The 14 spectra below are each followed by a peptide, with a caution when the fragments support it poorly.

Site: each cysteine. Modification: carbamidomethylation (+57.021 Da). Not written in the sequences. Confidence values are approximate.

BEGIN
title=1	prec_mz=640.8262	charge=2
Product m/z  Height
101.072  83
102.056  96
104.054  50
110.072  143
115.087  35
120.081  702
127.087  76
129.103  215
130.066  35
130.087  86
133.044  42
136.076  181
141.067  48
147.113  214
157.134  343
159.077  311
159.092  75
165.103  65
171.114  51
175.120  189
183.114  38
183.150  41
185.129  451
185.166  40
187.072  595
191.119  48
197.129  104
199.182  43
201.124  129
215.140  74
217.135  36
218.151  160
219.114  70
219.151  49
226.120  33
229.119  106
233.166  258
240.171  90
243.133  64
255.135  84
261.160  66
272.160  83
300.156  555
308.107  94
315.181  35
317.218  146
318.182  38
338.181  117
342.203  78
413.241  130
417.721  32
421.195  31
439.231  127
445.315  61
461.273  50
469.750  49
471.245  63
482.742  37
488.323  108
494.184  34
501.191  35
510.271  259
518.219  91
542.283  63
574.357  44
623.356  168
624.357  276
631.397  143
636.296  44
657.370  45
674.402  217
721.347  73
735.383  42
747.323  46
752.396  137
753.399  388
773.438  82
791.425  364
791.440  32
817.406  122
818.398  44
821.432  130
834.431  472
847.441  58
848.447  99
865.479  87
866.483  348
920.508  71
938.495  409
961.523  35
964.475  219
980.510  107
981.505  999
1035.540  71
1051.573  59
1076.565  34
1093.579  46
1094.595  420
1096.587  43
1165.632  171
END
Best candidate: DALFCWK[Carbamyl]VAK
Assignment confidence: 90%
Mass error: -0.4 ppm | Residues the ladder does not order: none
Assignments: [(120.081, "Imm-F"), (129.103, "y(1)-H2O"), (130.087, "y(1)-NH3"), (133.044, "Imm-C(cam)"), (147.113, "y(1)"), (157.134, "int. AL-CO"), (159.077, "a(2)"), (159.092, "Imm-W"), (171.114, "int. VA"), (185.129, "int. AL"), (187.072, "b(2)"), (201.124, "y(2)-NH3"), (218.151, "y(2)"), (233.166, "int. LF-CO"), (261.160, "int. LF"), (272.160, "a(3)"), (300.156, "b(3)"), (308.107, "int. FC"), (317.218, "y(3)"), (417.721, "y(6)²⁺"), (421.195, "int. LFC"), (482.742, "y(7)-NH3²⁺"), (488.323, "y(4)"), (518.219, "int. CWK[Carbamyl]"), (657.370, "y(5)-NH3"), (674.402, "y(5)"), (817.406, "y(6)-NH3"), (834.431, "y(6)"), (964.475, "y(7)-NH3"), (981.505, "y(7)"), (1094.595, "y(8)"), (1165.632, "y(9)")]

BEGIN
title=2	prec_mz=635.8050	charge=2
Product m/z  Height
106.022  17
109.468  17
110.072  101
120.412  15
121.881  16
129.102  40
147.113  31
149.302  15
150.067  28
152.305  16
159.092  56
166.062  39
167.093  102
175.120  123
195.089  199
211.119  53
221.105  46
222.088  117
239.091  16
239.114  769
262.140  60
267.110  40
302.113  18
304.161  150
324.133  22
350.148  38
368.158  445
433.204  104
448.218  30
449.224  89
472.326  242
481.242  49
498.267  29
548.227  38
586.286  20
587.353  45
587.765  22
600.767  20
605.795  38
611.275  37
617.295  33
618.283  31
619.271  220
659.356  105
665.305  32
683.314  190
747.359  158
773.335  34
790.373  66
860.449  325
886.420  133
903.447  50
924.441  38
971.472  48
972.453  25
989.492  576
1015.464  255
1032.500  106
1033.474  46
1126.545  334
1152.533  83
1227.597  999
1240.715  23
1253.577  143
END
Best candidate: THELK[Carbamyl]ADEER
Assignment confidence: 90%
Mass error: +0.4 ppm | Protein: Trigger factor (tig, A0AB37VSJ5) | Residues the ladder does not order: T1-H2
Assignments: [(110.072, "Imm-H"), (175.120, "y(1)"), (211.119, "a(2)"), (221.105, "b(2)-H2O"), (239.114, "b(2)"), (304.161, "y(2)"), (350.148, "b(3)-H2O"), (368.158, "b(3)"), (433.204, "y(3)"), (481.242, "b(4)"), (548.227, "y(4)"), (619.271, "y(5)"), (790.373, "y(6)"), (903.447, "y(7)"), (1015.464, "y(8)-NH3"), (1032.500, "y(8)"), (1152.533, "y(9)-NH3")]

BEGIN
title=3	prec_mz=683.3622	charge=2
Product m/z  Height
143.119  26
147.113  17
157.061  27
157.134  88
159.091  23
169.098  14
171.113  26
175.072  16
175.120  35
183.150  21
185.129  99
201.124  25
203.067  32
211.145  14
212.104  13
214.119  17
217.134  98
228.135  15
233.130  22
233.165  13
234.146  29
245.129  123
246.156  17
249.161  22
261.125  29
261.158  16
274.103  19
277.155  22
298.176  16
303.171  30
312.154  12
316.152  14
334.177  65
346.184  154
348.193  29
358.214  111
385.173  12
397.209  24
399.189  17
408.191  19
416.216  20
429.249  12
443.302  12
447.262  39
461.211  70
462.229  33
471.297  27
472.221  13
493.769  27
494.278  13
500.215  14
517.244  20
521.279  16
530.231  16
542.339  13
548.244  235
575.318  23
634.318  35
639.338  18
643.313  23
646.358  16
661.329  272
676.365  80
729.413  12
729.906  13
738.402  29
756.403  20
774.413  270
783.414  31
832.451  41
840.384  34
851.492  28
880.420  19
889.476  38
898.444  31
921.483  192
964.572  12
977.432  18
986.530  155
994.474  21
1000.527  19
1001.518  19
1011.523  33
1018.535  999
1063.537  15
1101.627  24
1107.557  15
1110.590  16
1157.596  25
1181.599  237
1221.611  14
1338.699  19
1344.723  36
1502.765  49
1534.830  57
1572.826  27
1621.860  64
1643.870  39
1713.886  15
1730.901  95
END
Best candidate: ALYPFLLSN[Deamidated]GNR
Assignment confidence: 99%
Mass error: +0.7 ppm | Protein: Aminopeptidase N (pepN, A0A7H8UIF1) | Residues the ladder does not order: A1-L2, G10-N11
Assignments: [(157.134, "a(2)"), (175.072, "int. SN[Deamidated]-CO"), (175.120, "y(1)"), (185.129, "b(2)"), (201.124, "int. LS"), (203.067, "int. SN[Deamidated]"), (217.134, "int. PF-CO"), (233.130, "int. YP-CO"), (245.129, "int. PF"), (249.161, "int. LY-CO"), (261.125, "int. YP"), (277.155, "int. LY"), (316.152, "int. LSN[Deamidated]"), (346.184, "y(3)"), (348.193, "b(3)"), (358.214, "int. PFL"), (408.191, "int. YPF"), (461.211, "y(4)"), (471.297, "int. PFLL"), (521.279, "int. LYPF"), (530.231, "y(5)-H2O"), (548.244, "y(5)"), (639.338, "y(11)-NH3²⁺"), (643.313, "y(6)-H2O"), (661.329, "y(6)"), (756.403, "y(7)-H2O"), (774.413, "y(7)"), (921.483, "y(8)"), (1000.527, "y(9)-H2O"), (1001.518, "y(9)-NH3"), (1018.535, "y(9)"), (1181.599, "y(10)")]

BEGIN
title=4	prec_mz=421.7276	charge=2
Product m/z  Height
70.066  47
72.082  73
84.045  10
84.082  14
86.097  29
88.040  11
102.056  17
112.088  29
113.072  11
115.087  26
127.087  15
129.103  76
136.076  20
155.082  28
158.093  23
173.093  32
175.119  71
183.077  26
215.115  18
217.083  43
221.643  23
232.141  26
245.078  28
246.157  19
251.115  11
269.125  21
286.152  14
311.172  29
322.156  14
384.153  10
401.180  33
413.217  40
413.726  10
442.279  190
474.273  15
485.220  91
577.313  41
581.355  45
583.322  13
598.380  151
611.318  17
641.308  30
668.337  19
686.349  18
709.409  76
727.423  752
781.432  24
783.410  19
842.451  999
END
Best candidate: DERPIGR
Assignment confidence: 98%
Mass error: +0.0 ppm | Protein: DNA-directed RNA polymerase subunit alpha (rpoA, A0A094ZRS5) | Residues the ladder does not order: P4-I5
Assignments: [(70.066, "Imm-P"), (84.045, "Imm-E-H2O"), (86.097, "Imm-L/I"), (88.040, "a(1)"), (102.056, "Imm-E"), (112.088, "Imm-R-NH3"), (158.093, "y(1)-NH3"), (175.119, "y(1)"), (215.115, "y(2)-NH3"), (217.083, "a(2)"), (221.643, "y(4)²⁺"), (232.141, "y(2)"), (245.078, "b(2)"), (286.152, "int. ER"), (384.153, "b(3)-NH3"), (401.180, "b(3)"), (413.217, "precursor-NH3²⁺"), (442.279, "y(4)"), (581.355, "y(5)-NH3"), (583.322, "a(5)"), (598.380, "y(5)"), (611.318, "b(5)"), (668.337, "b(6)"), (709.409, "y(6)-H2O"), (727.423, "y(6)"), (842.451, "precursor")]

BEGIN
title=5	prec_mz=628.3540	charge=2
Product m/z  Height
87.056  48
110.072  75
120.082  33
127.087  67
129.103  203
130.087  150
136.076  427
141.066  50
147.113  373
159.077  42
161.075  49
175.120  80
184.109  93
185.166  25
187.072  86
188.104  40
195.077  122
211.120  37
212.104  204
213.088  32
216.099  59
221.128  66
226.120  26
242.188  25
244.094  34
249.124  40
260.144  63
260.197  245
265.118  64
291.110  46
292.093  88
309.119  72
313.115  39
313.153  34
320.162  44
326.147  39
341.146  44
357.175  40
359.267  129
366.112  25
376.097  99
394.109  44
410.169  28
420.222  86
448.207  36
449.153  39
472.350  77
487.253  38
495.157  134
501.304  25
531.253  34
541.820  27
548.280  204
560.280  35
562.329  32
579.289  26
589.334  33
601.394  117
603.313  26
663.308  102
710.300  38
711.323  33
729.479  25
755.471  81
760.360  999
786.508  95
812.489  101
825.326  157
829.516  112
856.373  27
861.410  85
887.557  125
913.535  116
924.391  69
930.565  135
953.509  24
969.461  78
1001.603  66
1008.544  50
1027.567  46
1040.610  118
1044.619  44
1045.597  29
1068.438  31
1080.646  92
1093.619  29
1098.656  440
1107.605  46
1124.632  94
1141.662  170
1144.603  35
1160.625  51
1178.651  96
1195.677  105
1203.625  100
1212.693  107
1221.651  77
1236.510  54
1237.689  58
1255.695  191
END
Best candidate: NPNTGK[Carbamyl]EIIVK
Assignment confidence: 85%
Not ruled out: NPNTGK[Carbamyl]EIVIK, 5%
Two adjacent residues could be the other way round.
Mass error: +0.2 ppm | Protein: Isocitrate dehydrogenase [NADP] (WP5S18C02_19170, A0A6S5JJM7) | Residues the ladder does not order: G5-K6, I9-V10
Assignments for the leading candidate: [(87.056, "a(1)"), (129.103, "y(1)-H2O"), (130.087, "y(1)-NH3"), (147.113, "y(1)"), (184.109, "a(2)"), (195.077, "b(2)-NH3"), (212.104, "b(2)"), (309.119, "b(3)-NH3"), (313.153, "int. PNT"), (326.147, "b(3)"), (359.267, "y(3)"), (410.169, "b(4)-NH3"), (472.350, "y(4)"), (562.329, "y(10)-H2O²⁺"), (601.394, "y(5)"), (755.471, "y(6)-NH3"), (812.489, "y(7)-NH3"), (829.516, "y(7)"), (913.535, "y(8)-NH3"), (930.565, "y(8)"), (1124.632, "y(10)-NH3"), (1141.662, "y(10)")]

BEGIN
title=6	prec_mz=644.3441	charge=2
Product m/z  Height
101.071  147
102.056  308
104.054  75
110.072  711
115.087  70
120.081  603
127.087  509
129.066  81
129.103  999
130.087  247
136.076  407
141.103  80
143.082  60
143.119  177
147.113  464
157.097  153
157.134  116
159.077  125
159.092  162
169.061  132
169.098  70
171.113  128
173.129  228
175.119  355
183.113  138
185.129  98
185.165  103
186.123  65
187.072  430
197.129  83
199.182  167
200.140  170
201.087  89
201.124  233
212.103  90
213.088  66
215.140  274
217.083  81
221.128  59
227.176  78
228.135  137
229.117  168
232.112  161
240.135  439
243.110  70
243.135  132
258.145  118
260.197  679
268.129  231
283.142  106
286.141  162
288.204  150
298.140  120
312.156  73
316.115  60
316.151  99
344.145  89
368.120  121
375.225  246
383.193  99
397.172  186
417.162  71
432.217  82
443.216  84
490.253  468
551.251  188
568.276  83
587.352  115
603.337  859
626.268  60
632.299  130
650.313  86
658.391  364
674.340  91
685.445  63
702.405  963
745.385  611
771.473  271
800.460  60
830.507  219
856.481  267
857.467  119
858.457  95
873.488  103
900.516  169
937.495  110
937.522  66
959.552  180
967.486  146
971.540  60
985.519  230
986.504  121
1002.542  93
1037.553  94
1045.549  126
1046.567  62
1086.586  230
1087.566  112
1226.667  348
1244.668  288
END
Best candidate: EGVEK[Carbamyl]VLDDLK
Assignment confidence: 90%
Mass error: +1.4 ppm | Residues the ladder does not order: E1-G2, E4-K5
Assignments: [(102.056, "a(1)"), (129.103, "y(1)-H2O"), (130.087, "y(1)-NH3"), (147.113, "y(1)"), (159.077, "a(2)"), (169.061, "b(2)-H2O"), (187.072, "b(2)"), (258.145, "a(3)"), (260.197, "y(2)"), (268.129, "b(3)-H2O"), (286.141, "b(3)"), (344.145, "int. LDD"), (375.225, "y(3)"), (397.172, "b(4)-H2O"), (443.216, "int. VLDD"), (490.253, "y(4)"), (568.276, "b(5)-H2O"), (603.337, "y(5)"), (702.405, "y(6)"), (856.481, "y(7)-NH3"), (985.519, "y(8)-NH3"), (1002.542, "y(8)")]

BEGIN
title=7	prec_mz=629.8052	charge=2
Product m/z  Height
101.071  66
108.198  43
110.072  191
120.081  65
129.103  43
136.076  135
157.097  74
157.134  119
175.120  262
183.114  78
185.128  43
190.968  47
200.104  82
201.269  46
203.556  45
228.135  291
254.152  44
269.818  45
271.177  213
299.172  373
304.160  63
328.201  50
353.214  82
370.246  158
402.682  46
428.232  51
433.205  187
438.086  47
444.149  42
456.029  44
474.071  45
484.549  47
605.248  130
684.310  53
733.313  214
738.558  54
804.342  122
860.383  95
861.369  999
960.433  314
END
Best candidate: VGAAVGAGAGN[Deamidated]EER
Assignment confidence: 98%
Mass error: +0.7 ppm | Protein: Inosine-5'-monophosphate dehydrogenase (guaB, A0A330EP11) | Residues the ladder does not order: V1-G2, G8-A9, G10-N11
Assignments: [(129.103, "a(2)"), (157.097, "b(2)"), (175.120, "y(1)"), (200.104, "int. GAA"), (228.135, "b(3)"), (271.177, "a(4)"), (299.172, "b(4)"), (304.160, "y(2)"), (402.682, "y(8)²⁺"), (433.205, "y(3)"), (605.248, "y(5)"), (733.313, "y(7)"), (804.342, "y(8)"), (861.369, "y(9)"), (960.433, "y(10)")]

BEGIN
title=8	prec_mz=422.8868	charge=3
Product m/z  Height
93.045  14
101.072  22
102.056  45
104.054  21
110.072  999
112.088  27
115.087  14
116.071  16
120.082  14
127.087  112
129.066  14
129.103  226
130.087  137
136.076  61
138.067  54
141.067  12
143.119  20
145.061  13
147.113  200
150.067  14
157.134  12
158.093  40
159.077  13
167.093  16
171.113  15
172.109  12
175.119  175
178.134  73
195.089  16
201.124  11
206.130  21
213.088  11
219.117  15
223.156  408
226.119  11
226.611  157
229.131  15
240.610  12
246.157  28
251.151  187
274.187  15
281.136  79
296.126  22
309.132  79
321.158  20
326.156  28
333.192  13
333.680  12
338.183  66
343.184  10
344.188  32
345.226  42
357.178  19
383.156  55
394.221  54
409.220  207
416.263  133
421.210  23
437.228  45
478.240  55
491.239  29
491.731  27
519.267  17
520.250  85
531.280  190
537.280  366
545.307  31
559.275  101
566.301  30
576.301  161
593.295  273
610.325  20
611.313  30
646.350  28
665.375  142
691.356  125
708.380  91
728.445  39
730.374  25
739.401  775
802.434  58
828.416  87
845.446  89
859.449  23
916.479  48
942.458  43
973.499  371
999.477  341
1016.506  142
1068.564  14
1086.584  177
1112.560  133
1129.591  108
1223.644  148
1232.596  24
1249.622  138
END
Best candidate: no confident match

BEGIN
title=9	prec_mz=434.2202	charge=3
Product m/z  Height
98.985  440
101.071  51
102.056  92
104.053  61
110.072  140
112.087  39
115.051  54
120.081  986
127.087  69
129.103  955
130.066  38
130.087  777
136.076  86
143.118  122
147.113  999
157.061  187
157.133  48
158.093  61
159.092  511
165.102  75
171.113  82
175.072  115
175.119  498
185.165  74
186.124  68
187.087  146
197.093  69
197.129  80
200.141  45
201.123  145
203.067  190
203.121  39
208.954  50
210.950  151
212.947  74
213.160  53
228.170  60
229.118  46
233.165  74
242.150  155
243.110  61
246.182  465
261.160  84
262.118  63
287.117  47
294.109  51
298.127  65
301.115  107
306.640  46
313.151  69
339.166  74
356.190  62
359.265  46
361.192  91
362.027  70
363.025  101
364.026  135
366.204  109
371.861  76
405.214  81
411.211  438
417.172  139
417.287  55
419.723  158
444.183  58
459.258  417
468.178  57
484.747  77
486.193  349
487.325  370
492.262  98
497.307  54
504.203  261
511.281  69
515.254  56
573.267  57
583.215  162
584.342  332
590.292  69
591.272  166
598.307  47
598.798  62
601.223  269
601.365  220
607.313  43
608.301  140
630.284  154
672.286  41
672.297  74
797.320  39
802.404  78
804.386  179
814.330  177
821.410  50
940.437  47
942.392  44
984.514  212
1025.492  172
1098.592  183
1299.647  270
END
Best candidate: unassigned

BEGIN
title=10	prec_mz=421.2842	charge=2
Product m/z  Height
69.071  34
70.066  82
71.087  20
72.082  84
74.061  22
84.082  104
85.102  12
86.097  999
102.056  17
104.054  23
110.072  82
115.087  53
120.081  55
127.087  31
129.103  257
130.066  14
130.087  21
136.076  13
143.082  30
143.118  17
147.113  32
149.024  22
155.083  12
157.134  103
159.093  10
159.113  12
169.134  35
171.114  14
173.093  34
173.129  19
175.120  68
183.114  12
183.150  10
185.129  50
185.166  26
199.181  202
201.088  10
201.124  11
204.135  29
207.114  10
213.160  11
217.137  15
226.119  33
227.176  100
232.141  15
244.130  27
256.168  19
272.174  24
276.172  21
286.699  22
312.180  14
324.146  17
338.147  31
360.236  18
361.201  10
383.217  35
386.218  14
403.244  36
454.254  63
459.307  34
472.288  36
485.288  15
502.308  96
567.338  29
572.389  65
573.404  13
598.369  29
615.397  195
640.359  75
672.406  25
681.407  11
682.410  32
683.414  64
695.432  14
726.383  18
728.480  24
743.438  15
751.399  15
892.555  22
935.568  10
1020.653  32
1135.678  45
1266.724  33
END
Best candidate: LLLVK[Carbamyl]GR
Assignment confidence: 90%
Mass error: -0.8 ppm | Residues the ladder does not order: none
Assignments: [(72.082, "Imm-V"), (86.097, "Imm-L/I"), (175.120, "y(1)"), (185.166, "int. LV-CO"), (199.181, "a(2)"), (213.160, "int. LV"), (227.176, "b(2)"), (232.141, "y(2)"), (386.218, "y(3)-NH3"), (403.244, "y(3)"), (485.288, "y(4)-NH3"), (502.308, "y(4)"), (598.369, "y(5)-NH3"), (615.397, "y(5)"), (728.480, "y(6)")]

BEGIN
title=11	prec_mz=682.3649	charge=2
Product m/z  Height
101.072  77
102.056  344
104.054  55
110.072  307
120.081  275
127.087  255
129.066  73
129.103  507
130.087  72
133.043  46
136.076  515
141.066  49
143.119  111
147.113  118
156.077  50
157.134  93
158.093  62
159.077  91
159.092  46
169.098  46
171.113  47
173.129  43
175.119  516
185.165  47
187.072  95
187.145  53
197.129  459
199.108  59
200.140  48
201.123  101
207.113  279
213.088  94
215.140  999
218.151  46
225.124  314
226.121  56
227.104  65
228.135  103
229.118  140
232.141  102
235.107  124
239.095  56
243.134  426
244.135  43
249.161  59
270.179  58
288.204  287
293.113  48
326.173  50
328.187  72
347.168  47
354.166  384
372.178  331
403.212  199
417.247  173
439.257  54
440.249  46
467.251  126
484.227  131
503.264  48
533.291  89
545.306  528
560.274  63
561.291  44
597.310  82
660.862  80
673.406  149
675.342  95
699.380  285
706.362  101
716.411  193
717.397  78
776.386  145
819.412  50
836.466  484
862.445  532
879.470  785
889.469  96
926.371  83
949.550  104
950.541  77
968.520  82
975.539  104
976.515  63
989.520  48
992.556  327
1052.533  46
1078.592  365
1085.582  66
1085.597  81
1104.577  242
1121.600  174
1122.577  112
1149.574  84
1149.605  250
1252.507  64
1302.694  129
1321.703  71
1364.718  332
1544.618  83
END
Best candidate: EIEIYK[Carbamyl]QELR
Assignment confidence: 90%
Mass error: +0.7 ppm | Residues the ladder does not order: E1-I2
Assignments: [(101.072, "Imm-Q"), (102.056, "a(1)"), (136.076, "Imm-Y"), (158.093, "y(1)-NH3"), (175.119, "y(1)"), (215.140, "a(2)"), (225.124, "b(2)-H2O"), (243.134, "b(2)"), (288.204, "y(2)"), (354.166, "b(3)-H2O"), (372.178, "b(3)"), (417.247, "y(3)"), (467.251, "b(4)-H2O"), (545.306, "y(4)"), (699.380, "y(5)-NH3"), (716.411, "y(5)"), (862.445, "y(6)-NH3"), (879.470, "y(6)"), (992.556, "y(7)"), (1104.577, "y(8)-NH3"), (1121.600, "y(8)")]

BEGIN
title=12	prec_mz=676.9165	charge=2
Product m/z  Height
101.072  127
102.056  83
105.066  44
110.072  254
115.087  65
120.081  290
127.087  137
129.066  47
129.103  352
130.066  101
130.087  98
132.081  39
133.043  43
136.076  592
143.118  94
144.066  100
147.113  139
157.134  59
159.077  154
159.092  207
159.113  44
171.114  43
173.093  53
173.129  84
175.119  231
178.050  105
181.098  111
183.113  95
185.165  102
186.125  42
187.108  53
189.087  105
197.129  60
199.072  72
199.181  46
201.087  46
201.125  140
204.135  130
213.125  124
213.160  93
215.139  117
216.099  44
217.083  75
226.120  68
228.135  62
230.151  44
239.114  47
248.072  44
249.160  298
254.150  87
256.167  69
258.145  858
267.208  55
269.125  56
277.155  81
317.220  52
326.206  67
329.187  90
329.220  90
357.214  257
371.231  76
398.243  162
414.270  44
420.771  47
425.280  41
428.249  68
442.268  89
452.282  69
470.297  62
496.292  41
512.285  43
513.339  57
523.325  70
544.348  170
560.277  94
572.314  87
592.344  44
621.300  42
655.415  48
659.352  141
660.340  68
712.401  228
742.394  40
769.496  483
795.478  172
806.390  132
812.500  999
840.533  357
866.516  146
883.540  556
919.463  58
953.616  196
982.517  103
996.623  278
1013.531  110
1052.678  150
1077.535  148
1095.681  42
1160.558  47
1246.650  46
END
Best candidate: TGVVLAPK[Carbamyl]GGILGK
Assignment confidence: 85%
Not ruled out: anything else, 15%
Mass error: -0.2 ppm | Residues the ladder does not order: T1-G2, P7-K8, G10-I11
Assignments: [(129.103, "y(1)-H2O"), (130.087, "y(1)-NH3"), (147.113, "y(1)"), (159.077, "b(2)"), (186.125, "y(2)-H2O"), (187.108, "y(2)-NH3"), (204.135, "y(2)"), (228.135, "int. GGI"), (230.151, "a(3)"), (256.167, "int. GVV"), (258.145, "b(3)"), (317.220, "y(3)"), (329.220, "a(4)"), (357.214, "b(4)"), (398.243, "y(8)-NH3²⁺"), (442.268, "y(9)²⁺"), (470.297, "b(5)"), (496.292, "int. PK[Carbamyl]GGI"), (523.325, "b(6)-H2O"), (544.348, "y(6)"), (795.478, "y(8)-NH3"), (812.500, "y(8)"), (866.516, "b(9)"), (883.540, "y(9)"), (996.623, "y(10)")]

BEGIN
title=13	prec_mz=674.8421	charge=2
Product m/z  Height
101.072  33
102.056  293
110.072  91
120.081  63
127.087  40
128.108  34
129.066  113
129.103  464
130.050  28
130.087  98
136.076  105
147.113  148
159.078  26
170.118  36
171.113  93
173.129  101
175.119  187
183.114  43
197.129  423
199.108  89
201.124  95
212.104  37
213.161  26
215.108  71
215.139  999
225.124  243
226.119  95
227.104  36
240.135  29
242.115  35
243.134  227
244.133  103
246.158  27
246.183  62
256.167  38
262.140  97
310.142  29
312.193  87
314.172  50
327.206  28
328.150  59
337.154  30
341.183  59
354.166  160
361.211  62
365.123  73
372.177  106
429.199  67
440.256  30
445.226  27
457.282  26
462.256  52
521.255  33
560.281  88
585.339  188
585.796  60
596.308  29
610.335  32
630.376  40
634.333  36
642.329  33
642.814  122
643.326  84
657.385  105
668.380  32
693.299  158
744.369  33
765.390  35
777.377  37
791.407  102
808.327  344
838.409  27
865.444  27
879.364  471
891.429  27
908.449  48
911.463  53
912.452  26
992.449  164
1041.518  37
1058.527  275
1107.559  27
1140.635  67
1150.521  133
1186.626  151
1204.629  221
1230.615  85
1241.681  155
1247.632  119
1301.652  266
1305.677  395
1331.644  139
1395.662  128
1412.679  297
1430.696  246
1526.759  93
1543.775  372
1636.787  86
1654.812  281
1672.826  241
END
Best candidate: TPELM[Oxidation]QK[Carbamyl]TVDK
Assignment confidence: 40%
Not ruled out: anything else, 60%
Assignments: [(101.072, "Imm-Q"), (102.056, "Imm-E"), (129.103, "y(1)-H2O"), (130.087, "y(1)-NH3"), (147.113, "y(1)"), (171.113, "a(2)"), (199.108, "b(2)"), (262.140, "y(2)"), (310.142, "b(3)-H2O"), (328.150, "b(3)"), (361.211, "y(3)"), (445.226, "y(4)-NH3"), (462.256, "y(4)"), (891.429, "y(7)-NH3"), (908.449, "y(7)"), (1247.632, "y(10)")]

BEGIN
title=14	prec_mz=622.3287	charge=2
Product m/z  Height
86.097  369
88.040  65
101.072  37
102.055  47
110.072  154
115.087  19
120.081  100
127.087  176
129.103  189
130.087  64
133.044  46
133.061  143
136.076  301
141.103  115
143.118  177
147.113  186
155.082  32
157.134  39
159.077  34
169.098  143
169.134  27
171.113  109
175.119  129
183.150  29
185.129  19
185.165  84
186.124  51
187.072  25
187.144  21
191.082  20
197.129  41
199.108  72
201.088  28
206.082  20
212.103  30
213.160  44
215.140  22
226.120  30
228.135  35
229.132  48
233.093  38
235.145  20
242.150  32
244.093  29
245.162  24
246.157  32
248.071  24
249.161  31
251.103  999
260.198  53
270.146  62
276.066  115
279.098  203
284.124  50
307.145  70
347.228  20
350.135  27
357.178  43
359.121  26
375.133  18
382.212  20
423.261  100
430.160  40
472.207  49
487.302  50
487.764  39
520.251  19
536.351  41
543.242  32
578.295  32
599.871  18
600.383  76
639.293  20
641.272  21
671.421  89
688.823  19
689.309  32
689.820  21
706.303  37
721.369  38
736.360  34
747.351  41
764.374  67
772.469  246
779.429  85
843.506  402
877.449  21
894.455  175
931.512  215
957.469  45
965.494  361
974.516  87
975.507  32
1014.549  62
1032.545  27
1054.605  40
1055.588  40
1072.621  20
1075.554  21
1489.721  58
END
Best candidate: APTPLWMK[Carbamyl]EK
Assignment confidence: 65%
Not ruled out: anything else, 35%
Assignments: [(86.097, "Imm-L/I"), (102.055, "Imm-E"), (129.103, "y(1)-H2O"), (130.087, "y(1)-NH3"), (141.103, "a(2)"), (147.113, "y(1)"), (169.098, "b(2)"), (242.150, "a(3)"), (270.146, "b(3)"), (487.764, "y(7)²⁺"), (578.295, "y(4)"), (747.351, "y(5)-NH3"), (764.374, "y(5)"), (877.449, "y(6)"), (957.469, "y(7)-NH3"), (974.516, "y(7)"), (1075.554, "y(8)")]

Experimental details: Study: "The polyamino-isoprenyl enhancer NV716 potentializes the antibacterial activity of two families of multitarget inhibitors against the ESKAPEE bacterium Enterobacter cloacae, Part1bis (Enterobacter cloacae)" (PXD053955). Sampled organism(s): Enterobacter cloacae. Proteins were cut into peptides with trypsin. Measured on Q Exactive Plus. Peaks come from MaxQuant's processed lists, in which most multiply charged fragments are given as 1+.